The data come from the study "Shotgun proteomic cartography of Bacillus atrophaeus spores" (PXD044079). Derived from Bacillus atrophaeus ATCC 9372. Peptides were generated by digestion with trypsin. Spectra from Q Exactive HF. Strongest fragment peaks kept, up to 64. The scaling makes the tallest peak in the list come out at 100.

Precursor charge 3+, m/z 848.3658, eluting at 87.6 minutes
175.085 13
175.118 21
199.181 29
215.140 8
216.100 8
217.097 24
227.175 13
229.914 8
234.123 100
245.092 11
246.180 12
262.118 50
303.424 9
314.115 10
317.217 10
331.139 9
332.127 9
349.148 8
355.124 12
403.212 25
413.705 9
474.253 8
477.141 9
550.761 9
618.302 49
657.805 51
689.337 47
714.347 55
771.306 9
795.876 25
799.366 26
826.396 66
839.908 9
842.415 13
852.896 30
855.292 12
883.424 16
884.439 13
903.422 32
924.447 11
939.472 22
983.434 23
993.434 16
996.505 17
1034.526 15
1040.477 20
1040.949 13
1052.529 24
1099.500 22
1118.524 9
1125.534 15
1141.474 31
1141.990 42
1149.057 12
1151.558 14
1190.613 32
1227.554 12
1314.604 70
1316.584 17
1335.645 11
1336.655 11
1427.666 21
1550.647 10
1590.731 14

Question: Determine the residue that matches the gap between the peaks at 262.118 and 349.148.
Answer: The spacing of 87.030 matches serine (S), whose residue mass is 87.032.

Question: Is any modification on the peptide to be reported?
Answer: Yes, specifically carbamidomethylation on C6 and carbamidomethylation on C13.

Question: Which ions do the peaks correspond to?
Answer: {"a2": 234.123, "y12": 1314.604, "y8": 826.396, "y13++": 714.347, "y12++": 657.805, "b2": 262.118, "y6": 618.302, "y7": 689.337, "y16++": 903.422, "y20++": 1141.474, "y15++": 852.896, "y14++": 795.876, "y3": 403.212, "y17++": 983.434, "y10": 1099.500, "y9": 939.472, "y13": 1427.666, "y1": 175.118, "y18++": 1040.477, "y14": 1590.731, "y11": 1227.554, "b2-NH3": 245.092, "int(SDNC(cam))": 477.141, "b3-H2O": 331.139, "y8++": 413.705, "b3-NH3": 332.127, "y4": 474.253, "b3": 349.148}

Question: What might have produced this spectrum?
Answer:
  NFSDNC(cam)TNYISQC(cam)LHAGSAPMR - 99%
Another precursor seems to contribute: RPNTDELGLEQVGVEMTDRGVVK, 3+, precursor 848.10. Ions: y2 246.180, b8 883.424, b9 996.505, y9 1034.526, y11 1190.613